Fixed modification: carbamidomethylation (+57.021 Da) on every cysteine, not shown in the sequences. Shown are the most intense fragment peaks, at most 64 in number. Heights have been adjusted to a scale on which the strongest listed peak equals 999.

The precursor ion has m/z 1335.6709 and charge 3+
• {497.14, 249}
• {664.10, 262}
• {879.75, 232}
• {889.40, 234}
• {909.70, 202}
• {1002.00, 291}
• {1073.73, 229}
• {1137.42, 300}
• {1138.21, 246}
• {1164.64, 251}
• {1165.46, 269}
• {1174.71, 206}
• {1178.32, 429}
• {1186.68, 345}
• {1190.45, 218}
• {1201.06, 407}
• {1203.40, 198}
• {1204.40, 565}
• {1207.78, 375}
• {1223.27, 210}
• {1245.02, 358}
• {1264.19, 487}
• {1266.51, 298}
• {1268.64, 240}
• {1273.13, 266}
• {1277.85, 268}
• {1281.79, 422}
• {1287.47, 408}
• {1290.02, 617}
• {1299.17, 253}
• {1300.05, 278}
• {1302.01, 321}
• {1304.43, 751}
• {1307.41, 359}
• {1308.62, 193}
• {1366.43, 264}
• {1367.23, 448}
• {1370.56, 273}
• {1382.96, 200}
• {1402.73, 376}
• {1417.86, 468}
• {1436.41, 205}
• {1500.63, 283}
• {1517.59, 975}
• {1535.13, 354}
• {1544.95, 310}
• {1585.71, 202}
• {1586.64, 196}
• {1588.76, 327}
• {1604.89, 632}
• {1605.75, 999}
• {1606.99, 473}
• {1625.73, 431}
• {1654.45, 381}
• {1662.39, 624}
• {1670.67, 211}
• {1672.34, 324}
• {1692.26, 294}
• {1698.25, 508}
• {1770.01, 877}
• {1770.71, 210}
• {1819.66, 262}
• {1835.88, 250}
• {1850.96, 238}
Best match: GSGPPAGSALPIEGVILSLQ(+0.98)DLIGYFEPPSEELQHEEK
Match probability: 0.30
Competing matches: GSGPPAGSALPIEGVILSLQDLIGYFEPPSEELQ(+0.98)HEEK (confidence 0.15); another sequence or form (confidence 0.55)
Observed mass: 4003.991 Da
Annotation (first sequence): 1204.40 b25++, 1245.02 y21++, 1268.64 b26-H2O++ or y35+++, 1277.85 b26++, 1302.01 y22++, 1436.41 y25++, 1500.63 y26++, 1605.75 y28++, 1662.39 y29++, 1698.25 y30++, 1770.01 y32++

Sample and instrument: Digested with trypsin. For these spectra the fragmentation method was CID. MS2 resolution: low (0.5 m/z tolerance).